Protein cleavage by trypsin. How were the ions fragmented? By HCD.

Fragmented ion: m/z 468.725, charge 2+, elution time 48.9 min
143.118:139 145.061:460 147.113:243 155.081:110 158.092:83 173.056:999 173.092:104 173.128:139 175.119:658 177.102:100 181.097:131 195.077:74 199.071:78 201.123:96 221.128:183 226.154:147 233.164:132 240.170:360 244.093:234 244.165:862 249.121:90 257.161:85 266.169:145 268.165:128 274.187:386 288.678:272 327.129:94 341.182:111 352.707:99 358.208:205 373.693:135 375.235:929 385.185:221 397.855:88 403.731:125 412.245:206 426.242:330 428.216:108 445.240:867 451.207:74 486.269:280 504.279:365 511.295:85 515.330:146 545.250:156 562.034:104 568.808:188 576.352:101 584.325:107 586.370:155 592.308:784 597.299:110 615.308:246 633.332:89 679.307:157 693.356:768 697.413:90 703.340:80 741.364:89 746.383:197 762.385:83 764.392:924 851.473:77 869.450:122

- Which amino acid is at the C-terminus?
  Lysine (K).

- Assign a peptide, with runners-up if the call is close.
  [Carbamyl]-EATFSNPK
Posterior probability: 99%

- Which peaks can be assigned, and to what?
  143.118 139 unassigned
145.061 460 a1
147.113 243 y1
155.081 110 internal AT-H2O
158.092 83 unassigned
173.056 999 b1
173.092 104 internal AT
173.128 139 unassigned
175.119 658 unassigned
177.102 100 unassigned
181.097 131 unassigned
195.077 74 unassigned
199.071 78 unassigned
201.123 96 unassigned
221.128 183 internal TF-CO
226.154 147 y2-H2O
233.164 132 unassigned
240.170 360 unassigned
244.093 234 b2
244.165 862 y2
249.121 90 internal TF
257.161 85 unassigned
266.169 145 unassigned
268.165 128 unassigned
274.187 386 unassigned
288.678 272 unassigned
327.129 94 b3-H2O
341.182 111 y3-NH3
352.707 99 unassigned
358.208 205 y3
373.693 135 y7-H2O++
375.235 929 unassigned
385.185 221 unassigned
397.855 88 unassigned
403.731 125 unassigned
412.245 206 unassigned
426.242 330 unassigned
428.216 108 y4-NH3
445.240 867 y4
451.207 74 unassigned
486.269 280 unassigned
504.279 365 unassigned
511.295 85 unassigned
515.330 146 unassigned
545.250 156 unassigned
562.034 104 unassigned
568.808 188 unassigned
576.352 101 unassigned
584.325 107 unassigned
586.370 155 unassigned
592.308 784 y5
597.299 110 unassigned
615.308 246 unassigned
633.332 89 unassigned
679.307 157 unassigned
693.356 768 y6
697.413 90 unassigned
703.340 80 unassigned
741.364 89 unassigned
746.383 197 y7-H2O
762.385 83 unassigned
764.392 924 y7
851.473 77 unassigned
869.450 122 unassigned

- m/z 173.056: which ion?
  That peak, m/z 173.056, is b1: the first residue (E), charge 1+.

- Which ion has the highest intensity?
  m/z 173.056 corresponds to b1, i.e. the first residue (E), charge 1+.